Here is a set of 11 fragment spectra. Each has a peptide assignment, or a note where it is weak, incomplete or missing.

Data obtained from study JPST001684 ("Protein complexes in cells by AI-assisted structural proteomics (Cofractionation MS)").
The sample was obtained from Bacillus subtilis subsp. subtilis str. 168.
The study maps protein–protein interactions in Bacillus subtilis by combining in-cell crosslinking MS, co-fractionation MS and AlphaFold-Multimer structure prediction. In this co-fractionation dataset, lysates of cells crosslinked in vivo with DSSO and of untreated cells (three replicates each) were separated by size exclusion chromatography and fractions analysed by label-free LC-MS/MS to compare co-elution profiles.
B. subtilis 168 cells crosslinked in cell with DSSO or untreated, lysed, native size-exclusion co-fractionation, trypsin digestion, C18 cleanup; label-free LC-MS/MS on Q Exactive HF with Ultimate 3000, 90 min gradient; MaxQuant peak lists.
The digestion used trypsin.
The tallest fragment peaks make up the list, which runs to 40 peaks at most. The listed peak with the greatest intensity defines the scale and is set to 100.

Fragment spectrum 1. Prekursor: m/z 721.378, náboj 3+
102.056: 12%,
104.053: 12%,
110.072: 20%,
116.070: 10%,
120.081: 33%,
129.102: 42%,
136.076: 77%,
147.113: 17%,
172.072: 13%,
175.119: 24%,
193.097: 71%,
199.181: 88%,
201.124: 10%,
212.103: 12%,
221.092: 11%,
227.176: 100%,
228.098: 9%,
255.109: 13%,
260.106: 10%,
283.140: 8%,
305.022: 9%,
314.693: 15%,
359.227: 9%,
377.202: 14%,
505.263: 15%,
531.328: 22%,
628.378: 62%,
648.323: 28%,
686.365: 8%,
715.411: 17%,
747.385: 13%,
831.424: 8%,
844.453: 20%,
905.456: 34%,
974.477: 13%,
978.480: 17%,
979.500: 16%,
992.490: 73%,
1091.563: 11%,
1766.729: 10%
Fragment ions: y1 +K at 147.113, y3 +TE at 377.202, y4 +Q at 505.263, y5 +E[Methyl] at 648.323, y6 +V at 747.385, y8 +GT at 905.456, y9 +S at 992.490, y10 +V at 1091.563, b2 +IL at 227.176, b7 at 686.365, y1-H2O at 129.102, y9-H2O at 974.477, a2 at 199.181, NG internal at 172.072, TV internal at 201.124, immonium E at 102.056
Best candidate: ILVSSEGINGTVSGTVE[Methyl]QTEK
Estimated confidence: 0.90
From protein: tRNA uridine(34) hydroxylase (trhO, O31457)
Residues: 39-59

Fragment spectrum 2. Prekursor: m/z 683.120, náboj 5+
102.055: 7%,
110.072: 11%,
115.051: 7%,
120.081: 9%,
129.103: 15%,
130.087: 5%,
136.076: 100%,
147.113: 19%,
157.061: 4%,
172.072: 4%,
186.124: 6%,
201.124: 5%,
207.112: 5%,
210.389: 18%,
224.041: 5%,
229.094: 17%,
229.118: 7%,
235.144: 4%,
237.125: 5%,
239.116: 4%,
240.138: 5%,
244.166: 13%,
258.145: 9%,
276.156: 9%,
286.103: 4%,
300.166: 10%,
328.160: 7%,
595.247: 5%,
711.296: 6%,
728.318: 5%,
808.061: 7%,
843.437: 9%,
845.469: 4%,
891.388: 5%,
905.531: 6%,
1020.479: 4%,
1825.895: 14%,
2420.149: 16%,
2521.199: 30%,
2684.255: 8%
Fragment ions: y1 +K at 147.113, y2 +E at 276.156, y7 at 845.469, y16 at 1825.895, y22 at 2420.149, y23 +T at 2521.199, y24 +Y at 2684.255, b2 +GG at 115.051, b3 +N at 229.094, b4 +V at 328.160, b8 at 728.318, b9 +Y at 891.388, y1-H2O at 129.103, y1-NH3 at 130.087, y2-H2O at 258.145, b8-NH3 at 711.296, a4 at 300.166, GN internal at 172.072, VE-CO internal at 201.124, VE internal at 229.118, immonium E at 102.055, immonium H at 110.072, immonium F at 120.081, immonium Y at 136.076
Best candidate: GGNVEEAAYTGDGEHVN[Ammonia-loss]SDFLNGLHKQEAIEK
Estimated confidence: 0.20
Competing matches: GGNVEEAAYTGDGEHVNSDFLN[Ammonia-loss]GLHKQEAIEK (0.15)

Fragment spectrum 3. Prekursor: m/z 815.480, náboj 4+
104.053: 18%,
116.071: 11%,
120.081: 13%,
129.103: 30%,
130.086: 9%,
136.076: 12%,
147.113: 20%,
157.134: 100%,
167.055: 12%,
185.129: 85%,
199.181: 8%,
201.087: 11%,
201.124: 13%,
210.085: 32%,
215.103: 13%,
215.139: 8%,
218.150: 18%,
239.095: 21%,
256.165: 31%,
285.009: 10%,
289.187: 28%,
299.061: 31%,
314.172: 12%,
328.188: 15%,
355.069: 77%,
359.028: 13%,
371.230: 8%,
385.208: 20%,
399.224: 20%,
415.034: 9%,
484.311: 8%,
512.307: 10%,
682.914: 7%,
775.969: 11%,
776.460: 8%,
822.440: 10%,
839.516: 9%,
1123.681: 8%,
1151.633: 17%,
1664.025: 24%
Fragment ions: y1 +K at 147.113, y2 +A at 218.150, y3 +A at 289.187, y11 at 1123.681, y13(2+) +LQ at 682.914, y15(2+) +SV at 775.969, y16 +L at 1664.025, b2 +AL at 185.129, b3 +A at 256.165, b4 +E[Methyl] at 399.224, b5 +L at 512.307, b11 at 1151.633, y1-H2O at 129.103, y1-NH3 at 130.086, y2-NH3 at 201.124, y8-NH3 at 839.516, a2 at 157.134, a4 at 371.230, a5 at 484.311, AE[Methyl] internal at 215.103, LAE[Methyl] internal at 328.188, immonium M at 104.053
Best candidate: ALAE[Methyl]LPSREGLLSMLLSVLQAPVRNLALAAK
Estimated confidence: 0.35

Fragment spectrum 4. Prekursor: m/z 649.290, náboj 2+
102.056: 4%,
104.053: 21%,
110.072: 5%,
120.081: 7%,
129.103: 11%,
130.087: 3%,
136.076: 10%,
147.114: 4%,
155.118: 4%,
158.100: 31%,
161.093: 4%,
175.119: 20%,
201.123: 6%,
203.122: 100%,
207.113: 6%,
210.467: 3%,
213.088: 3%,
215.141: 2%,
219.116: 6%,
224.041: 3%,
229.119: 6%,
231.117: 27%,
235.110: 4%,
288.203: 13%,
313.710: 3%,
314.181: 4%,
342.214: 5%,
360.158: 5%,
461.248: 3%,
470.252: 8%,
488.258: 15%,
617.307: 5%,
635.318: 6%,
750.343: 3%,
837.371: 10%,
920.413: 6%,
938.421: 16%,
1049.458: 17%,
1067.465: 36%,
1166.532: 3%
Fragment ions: y1 +R at 175.119, y2 +I at 288.203, y4 +EW[Dioxidation] at 635.318, y5 +D at 750.343, y6 +S at 837.371, y7 +T at 938.421, y8 +E at 1067.465, y9 +V at 1166.532, b2 +MV at 231.117, b3 +E at 360.158, y3-H2O at 488.258, y4-H2O at 617.307, y7-H2O at 920.413, y8-H2O at 1049.458, a2 at 203.122, VE-CO internal at 201.123, VE internal at 229.119, immonium E at 102.056, immonium M at 104.053
Best candidate: MVETSDEW[Dioxidation]IR
Estimated confidence: 0.90
From protein: Beta-ketoacyl-[acyl-carrier-protein] synthase III 1 (fabHA, O34746)
Residues: 25-34

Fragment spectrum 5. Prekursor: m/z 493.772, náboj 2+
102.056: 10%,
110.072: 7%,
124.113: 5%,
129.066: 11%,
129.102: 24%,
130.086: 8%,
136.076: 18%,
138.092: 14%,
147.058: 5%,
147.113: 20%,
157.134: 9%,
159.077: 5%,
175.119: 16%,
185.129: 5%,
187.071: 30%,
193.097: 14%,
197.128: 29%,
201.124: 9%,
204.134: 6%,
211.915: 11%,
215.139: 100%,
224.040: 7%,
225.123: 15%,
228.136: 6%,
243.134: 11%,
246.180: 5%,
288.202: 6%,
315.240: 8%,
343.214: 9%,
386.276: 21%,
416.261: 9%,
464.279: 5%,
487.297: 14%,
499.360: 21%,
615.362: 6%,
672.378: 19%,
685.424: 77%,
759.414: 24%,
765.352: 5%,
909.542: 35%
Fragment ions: y1 +R at 175.119, y2 +I at 288.202, y4 +GA at 416.261, y5 +A at 487.297, y6 +Q at 615.362, y7 +G at 672.378, y8 +S at 759.414, b3 +GGL at 228.136
Best candidate: GGLSGQAGAIR
Estimated confidence: 0.99
From protein: Small ribosomal subunit protein uS9 (rpsI, P21470)
Residues: 70-80

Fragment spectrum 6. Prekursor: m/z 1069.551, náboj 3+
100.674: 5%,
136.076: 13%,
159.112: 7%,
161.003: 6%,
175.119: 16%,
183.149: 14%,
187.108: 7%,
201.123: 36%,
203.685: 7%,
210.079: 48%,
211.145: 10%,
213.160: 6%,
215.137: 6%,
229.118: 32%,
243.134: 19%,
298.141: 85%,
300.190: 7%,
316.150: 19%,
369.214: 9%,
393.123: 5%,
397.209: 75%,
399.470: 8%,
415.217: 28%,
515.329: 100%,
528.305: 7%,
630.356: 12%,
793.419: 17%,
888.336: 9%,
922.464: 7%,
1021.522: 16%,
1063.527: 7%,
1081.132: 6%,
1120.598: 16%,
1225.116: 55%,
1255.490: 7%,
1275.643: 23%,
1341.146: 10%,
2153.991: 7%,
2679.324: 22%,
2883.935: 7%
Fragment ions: y1 +R at 175.119, y5 at 515.329, y6 +N[Deamidated] at 630.356, y7 +Y at 793.419, y7(2+) at 397.209, y8 +E at 922.464, y9 +V at 1021.522, y10 +V at 1120.598, y21(2+) at 1225.116, y22(2+) +T at 1275.643, y23 +E at 2679.324, b2 +DL at 229.118, b3 +S at 316.150, b4 +V at 415.217, b5 +I at 528.305, b3-H2O at 298.141, a2 at 201.123, prec-H2O(3+) at 1063.527, SV-CO internal at 159.112, SV internal at 187.108, VI internal at 213.160, IE-CO internal at 215.137, IE internal at 243.134, LSV internal at 300.190, immonium Y at 136.076
Best candidate: DLSVIETPPENRFPVQTYVVEYN[Deamidated]GALVR
Estimated confidence: 0.90
From protein: Transcription-repair-coupling factor (mfd, P37474)
Residues: 795-822

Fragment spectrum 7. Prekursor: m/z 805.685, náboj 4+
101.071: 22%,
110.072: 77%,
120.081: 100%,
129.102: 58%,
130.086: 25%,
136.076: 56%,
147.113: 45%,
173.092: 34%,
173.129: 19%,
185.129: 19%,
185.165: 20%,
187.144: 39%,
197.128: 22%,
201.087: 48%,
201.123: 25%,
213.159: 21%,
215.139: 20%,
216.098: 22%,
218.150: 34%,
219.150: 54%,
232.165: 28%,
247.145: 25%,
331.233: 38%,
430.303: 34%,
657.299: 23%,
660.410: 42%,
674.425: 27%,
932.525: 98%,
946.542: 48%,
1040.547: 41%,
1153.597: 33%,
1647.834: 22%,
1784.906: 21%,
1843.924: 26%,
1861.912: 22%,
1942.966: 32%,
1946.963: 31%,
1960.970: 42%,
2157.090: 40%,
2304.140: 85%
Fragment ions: y1 +K at 147.113, y2 +A at 218.150, y3 +L at 331.233, y4 +V at 430.303, y6 +MV at 660.410, y9 +GSQ at 932.525, b2 +EA at 201.087, b17 at 1861.912, b18 +V at 1960.970, y1-H2O at 129.102, y1-NH3 at 130.086, y2-NH3 at 201.123, b17-H2O at 1843.924, b18-H2O at 1942.966, b20-H2O at 2157.090, a2 at 173.092, AI internal at 185.129, LV-CO internal at 185.165, TL-CO internal at 187.144, TL-H2O internal at 197.128, LV internal at 213.159, TL internal at 215.139, SQ internal at 216.098, immonium Q at 101.071, immonium H at 110.072
Best candidate: EAIDTLKGEGPEDLHE[Methyl]LVLTLGSQMVVLAK
Estimated confidence: 0.10
Competing matches: EAIDTLKGEGPE[Methyl]DLHELVLTLGSQMVVLAK (0.10); EAIDTLKGE[Methyl]GPEDLHELVLTLGSQMVVLAK (0.10)

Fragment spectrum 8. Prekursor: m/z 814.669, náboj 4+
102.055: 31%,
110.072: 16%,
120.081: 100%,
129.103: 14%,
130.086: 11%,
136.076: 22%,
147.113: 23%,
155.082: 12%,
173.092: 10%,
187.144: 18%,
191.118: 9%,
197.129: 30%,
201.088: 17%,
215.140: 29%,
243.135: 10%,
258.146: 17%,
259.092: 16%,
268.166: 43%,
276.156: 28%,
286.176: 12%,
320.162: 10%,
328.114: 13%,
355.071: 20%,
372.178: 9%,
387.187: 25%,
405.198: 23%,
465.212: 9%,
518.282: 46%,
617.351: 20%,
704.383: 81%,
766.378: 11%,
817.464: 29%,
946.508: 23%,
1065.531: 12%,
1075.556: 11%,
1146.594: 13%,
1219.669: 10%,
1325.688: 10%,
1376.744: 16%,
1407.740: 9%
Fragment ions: y1 +K at 147.113, y2 +E at 276.156, y3 +E at 405.198, y4 +L at 518.282, y5 +V at 617.351, y6 +S at 704.383, y7 +L at 817.464, y8 +E at 946.508, y9 +E at 1075.556, y10 +A at 1146.594, b2 +IT at 215.140, b3 +A at 286.176, y1-H2O at 129.103, y1-NH3 at 130.086, y2-H2O at 258.146, y3-H2O at 387.187, b2-H2O at 197.129, b3-H2O at 268.166, b7-H2O at 766.378, a2 at 187.144, PG internal at 155.082, TA internal at 173.092, AE internal at 201.088, EI internal at 243.135, EE internal at 259.092, TAF internal at 320.162, EEL internal at 372.178, immonium E at 102.055, immonium H at 110.072, immonium F at 120.081, immonium Y at 136.076
Best candidate: ITAFYTSPGFADEIVHVFLAEELSVLEEK at M+1
Estimated confidence: 0.90
From protein: ADP-ribose pyrophosphatase (nudF, P54570)
Residues: 107-135

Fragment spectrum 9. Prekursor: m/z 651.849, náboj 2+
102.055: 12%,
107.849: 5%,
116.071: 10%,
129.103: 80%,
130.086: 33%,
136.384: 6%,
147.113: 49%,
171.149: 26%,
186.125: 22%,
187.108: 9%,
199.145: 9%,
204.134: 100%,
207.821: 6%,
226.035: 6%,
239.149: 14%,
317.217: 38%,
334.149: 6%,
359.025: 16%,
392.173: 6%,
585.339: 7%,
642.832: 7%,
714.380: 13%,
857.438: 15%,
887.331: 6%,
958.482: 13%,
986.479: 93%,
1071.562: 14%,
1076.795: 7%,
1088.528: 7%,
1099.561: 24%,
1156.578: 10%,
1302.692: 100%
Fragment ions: y1 +K at 147.113, y2 +G at 204.134, y3 +L at 317.217, b5 at 585.339, b6 +E at 714.380, b7 +E[Methyl] at 857.438, b8 +E at 986.479, b9 +L at 1099.561, b10 +G at 1156.578, y1-H2O at 129.103, y1-NH3 at 130.086, y2-H2O at 186.125, y2-NH3 at 187.108, b2-NH3 at 239.149, a8 at 958.482, a9 at 1071.562, prec at 1302.692, immonium E at 102.055
Best candidate: VRDLTEE[Methyl]ELGK
Estimated confidence: 0.80

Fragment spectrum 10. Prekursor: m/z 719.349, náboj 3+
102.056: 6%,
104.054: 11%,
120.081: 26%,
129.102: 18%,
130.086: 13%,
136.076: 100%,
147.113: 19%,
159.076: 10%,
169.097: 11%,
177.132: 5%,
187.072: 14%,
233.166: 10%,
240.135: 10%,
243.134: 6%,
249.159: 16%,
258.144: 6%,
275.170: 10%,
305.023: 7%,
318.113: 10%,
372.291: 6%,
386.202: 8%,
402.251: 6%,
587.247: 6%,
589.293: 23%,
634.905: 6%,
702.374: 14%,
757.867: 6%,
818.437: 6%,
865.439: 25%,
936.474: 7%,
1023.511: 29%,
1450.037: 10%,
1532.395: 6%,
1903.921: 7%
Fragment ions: y1 +K at 147.113, y2 +Q at 275.170, y5 +NAE at 589.293, y6 +L at 702.374, y7 +Y at 865.439, y8 +A at 936.474, y9 +S at 1023.511, y1-H2O at 129.102, y1-NH3 at 130.086, y2-NH3 at 258.144, y3-H2O at 386.202, AS internal at 159.076, GE internal at 187.072, immonium E at 102.056, immonium M at 104.054, immonium Y at 136.076
Best candidate: QASNWLM[Oxidation]GEVSAYLNAEQK at M+1
Estimated confidence: 0.90
From protein: Aspartyl/glutamyl-tRNA(Asn/Gln) amidotransferase subunit B (gatB, O30509)
Residues: 340-358

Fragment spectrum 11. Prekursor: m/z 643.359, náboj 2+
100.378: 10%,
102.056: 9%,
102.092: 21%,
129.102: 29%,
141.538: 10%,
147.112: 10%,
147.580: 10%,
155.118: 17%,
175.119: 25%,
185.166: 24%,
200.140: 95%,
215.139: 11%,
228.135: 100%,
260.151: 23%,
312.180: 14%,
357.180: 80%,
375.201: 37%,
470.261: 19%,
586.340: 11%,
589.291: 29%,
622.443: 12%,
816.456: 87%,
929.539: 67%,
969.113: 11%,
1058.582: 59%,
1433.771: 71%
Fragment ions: y1 +R at 175.119, y3 +AE at 375.201, y5 +VD at 589.291, y7 +VK at 816.456, y8 +I at 929.539, y9 +E at 1058.582, y10(2+) +L at 586.340, b2 +NL at 228.135, b3 +E at 357.180, b4 +I at 470.261, a2 at 200.140, immonium E at 102.056
Best candidate: NLEIVKVDAER
Estimated confidence: 0.99
From protein: Large ribosomal subunit protein uL3 (rplC, P42920)
Residues: 173-183